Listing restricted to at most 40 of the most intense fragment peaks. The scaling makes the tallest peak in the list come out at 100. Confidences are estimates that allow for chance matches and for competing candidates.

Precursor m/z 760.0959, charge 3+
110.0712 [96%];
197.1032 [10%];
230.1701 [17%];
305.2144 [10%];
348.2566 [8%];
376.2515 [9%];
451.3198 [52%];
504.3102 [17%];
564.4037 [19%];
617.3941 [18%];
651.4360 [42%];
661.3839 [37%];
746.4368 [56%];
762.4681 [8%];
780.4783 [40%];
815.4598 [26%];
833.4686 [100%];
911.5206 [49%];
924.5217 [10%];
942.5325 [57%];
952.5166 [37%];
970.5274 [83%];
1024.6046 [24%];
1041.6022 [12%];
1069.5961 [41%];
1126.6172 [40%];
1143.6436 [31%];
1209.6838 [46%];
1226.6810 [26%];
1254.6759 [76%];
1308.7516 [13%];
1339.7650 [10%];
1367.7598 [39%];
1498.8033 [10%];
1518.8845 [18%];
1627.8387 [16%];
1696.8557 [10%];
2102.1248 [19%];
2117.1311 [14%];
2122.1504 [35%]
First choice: [TMTpro]-AQLESHVGQLMESLK[TMTpro] - high
Modifications: a TMTpro tag on the N-terminus and a TMTpro tag on K15
Calculated monoisotopic mass: 2277.2648 Da
Precursor mass error: +0.5 ppm
Source protein: Golgin subfamily A member 2 (Golga2, Q62839)
Location: 373-387
Measured neutral mass: 2277.266 Da
Peak identities:
ion	m/z
b5+	833.47
imm(H)	110.07
b6+	970.53
b9+	1254.68
a6+	942.53
b4+	746.44
y1+	451.32
y5+	911.52
y8+	1209.68
y3+	651.44
b7+	1069.60
b8+	1126.62
y4+	780.48
b10+	1367.76
b6-H2O+	952.52
a9+	1226.68
b5-H2O+	815.46
y6+	1024.60
y2+	564.40
b3+	617.39
b2+	504.31
b12+	1627.84
y9+	1308.75
a7+	1041.60
a10+	1339.77
whole tag	305.21
b13-H2O+	1696.86
b11+	1498.80
b1+	376.25
y4-H2O+	762.47
a1+	348.26

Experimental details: Organism: Rattus norvegicus. The protease here was trypsin. The experiment used Q Exactive HF as its mass spectrometer.